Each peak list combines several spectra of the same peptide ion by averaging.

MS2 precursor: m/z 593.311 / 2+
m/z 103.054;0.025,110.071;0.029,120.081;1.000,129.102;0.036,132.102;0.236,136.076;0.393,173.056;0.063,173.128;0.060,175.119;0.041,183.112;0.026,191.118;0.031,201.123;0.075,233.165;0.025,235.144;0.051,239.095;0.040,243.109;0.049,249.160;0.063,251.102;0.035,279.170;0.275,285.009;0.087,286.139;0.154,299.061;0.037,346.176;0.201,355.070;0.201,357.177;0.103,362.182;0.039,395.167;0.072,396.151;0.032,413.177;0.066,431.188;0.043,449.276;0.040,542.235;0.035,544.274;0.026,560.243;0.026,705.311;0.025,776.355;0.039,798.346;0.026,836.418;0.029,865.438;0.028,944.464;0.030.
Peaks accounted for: y1 = 132.102; y2 = 279.170; b2 = 201.123; b9 = 836.418; b2-18 = 183.112; b3-18 = 346.176; a2 = 173.128; int. GGGA = 243.109; int. SY = 251.102; imm(F) = 120.081; imm(Y) = 136.076
Peptide candidates:
1) ISYISTGGGAFL: probable, 90%
PTMs: none
Calculated mass: 1184.6077 Da
Intensity explained: 61%
Bond coverage: 4 of 11

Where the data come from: Taxonomy: Escherichia coli. Spectra were acquired by HCD fragmentation.